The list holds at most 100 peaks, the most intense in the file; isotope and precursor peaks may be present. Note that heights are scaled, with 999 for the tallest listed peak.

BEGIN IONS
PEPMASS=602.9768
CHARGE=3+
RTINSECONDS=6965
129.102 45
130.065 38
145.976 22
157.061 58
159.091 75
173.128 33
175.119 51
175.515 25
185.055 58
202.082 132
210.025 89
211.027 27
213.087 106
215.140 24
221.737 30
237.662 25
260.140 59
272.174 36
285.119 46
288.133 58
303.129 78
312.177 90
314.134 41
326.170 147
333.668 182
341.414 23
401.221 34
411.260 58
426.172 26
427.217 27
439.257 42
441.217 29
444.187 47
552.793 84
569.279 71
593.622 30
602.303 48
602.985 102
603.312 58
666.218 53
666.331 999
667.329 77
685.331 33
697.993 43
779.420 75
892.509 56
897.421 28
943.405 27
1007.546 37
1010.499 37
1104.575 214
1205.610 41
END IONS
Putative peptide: SNTWLTPDLIPQEHR
Assignment confidence: firm, 99%
Mods: none
Elemental formula: C80H123N23O25
Monoisotopic mass: 1805.9060 Da
Annotation: Imm-W at 159.091, y1 at 175.119, b2-NH3 at 185.055, b2 at 202.082, int PD at 213.087, int LT at 215.140, int TW-CO at 260.140, b3-H2O at 285.119, int TW at 288.133, b3 at 303.129, y2 at 312.177, int TPD at 314.134, int PDL at 326.170, y5++ at 333.668, int TWL at 401.221, int LTPD at 427.217, int PDLI at 439.257, y3 at 441.217, y9++ at 552.793, y4 at 569.279, y5 at 666.331, y5 isotope at 667.329, b6-H2O at 685.331, y6 at 779.420, y7 at 892.509, b8-H2O at 897.421, b9-H2O at 1010.499, y9 at 1104.575, y10 at 1205.610

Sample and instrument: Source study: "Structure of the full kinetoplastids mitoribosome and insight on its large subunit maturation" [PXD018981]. Organisms in this study: Leishmania tarentolae and Trypanosoma cruzi cruzi. For digestion, trypsin was used. MS/MS acquired on Q Exactive.